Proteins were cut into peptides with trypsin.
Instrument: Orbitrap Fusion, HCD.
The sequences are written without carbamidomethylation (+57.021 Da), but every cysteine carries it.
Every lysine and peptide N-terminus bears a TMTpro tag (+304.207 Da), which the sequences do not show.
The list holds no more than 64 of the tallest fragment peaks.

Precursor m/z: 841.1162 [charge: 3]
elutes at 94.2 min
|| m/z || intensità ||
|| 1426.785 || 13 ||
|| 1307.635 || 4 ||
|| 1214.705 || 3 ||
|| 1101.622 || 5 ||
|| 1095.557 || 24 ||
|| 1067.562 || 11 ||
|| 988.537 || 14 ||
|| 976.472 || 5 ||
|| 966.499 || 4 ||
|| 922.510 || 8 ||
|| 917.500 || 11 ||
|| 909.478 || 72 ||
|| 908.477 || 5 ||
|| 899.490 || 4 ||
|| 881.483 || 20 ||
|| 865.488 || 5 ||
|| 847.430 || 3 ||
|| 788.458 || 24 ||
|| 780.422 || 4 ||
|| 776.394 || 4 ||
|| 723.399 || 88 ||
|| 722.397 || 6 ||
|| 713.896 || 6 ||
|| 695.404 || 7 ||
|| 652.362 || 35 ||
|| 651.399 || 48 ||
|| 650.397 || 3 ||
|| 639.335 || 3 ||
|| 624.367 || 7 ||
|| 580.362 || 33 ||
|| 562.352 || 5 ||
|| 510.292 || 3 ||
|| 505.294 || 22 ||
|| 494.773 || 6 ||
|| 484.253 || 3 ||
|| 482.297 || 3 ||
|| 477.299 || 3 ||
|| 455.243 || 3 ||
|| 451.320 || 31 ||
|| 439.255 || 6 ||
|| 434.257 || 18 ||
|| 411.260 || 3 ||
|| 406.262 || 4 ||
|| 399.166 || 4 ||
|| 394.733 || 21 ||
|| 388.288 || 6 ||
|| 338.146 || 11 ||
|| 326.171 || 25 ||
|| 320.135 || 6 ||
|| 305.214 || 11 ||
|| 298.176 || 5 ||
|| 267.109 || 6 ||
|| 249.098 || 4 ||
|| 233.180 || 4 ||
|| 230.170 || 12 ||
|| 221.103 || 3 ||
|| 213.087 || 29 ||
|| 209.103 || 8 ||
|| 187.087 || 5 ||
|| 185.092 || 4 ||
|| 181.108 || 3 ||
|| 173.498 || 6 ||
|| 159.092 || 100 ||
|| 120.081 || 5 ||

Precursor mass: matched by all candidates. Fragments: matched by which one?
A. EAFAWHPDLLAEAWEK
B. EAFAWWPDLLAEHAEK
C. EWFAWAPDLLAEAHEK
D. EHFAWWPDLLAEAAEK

B, that is, EAFAWWPDLLAEHAEK.

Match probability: 0.99
Annotated peaks: 120.081 imm. F | 159.092 imm. W | 181.108 internal HA-CO | 185.092 internal PD-CO | 209.103 internal HA | 213.087 internal PD | 249.098 internal EH-H2O | 267.109 internal EH | 305.214 tag ion | 320.135 internal AEH-H2O | 326.171 internal PDL | 338.146 internal AEH | 394.733 y4 2+ | 399.166 internal WPD | 406.262 a1 | 434.257 b1 | 439.255 internal PDLL | 451.320 y1 | 477.299 a2 | 494.773 y6 2+ | 505.294 b2 | 510.292 internal PDLLA | 562.352 y2-H2O | 580.362 y2 | 624.367 a3 | 639.335 internal PDLLAE | 651.399 y3 | 652.362 b3 | 695.404 a4 | 713.896 y10 2+ | 723.399 b4 | 788.458 y4 | 881.483 a5 | 899.490 y5-H2O | 909.478 b5 | 917.500 y5 | 988.537 y6 | 1067.562 a6 | 1095.557 b6 | 1101.622 y7 | 1214.705 y8 | 1307.635 b8 | 1426.785 y10